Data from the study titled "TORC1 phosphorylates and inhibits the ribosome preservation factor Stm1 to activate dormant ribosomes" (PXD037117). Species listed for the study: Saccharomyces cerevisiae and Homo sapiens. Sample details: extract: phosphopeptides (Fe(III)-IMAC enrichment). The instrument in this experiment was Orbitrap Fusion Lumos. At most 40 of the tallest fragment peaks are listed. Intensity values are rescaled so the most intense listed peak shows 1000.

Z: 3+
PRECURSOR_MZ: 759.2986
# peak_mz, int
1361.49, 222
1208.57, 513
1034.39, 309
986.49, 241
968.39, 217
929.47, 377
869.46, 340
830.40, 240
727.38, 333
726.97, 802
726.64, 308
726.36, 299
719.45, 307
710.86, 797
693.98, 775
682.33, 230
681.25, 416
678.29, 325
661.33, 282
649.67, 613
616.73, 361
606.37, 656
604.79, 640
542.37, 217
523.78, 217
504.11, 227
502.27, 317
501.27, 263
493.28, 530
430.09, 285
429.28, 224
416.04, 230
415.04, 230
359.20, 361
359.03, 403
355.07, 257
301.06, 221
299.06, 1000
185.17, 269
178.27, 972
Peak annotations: no ion series assigned
Call: no confident match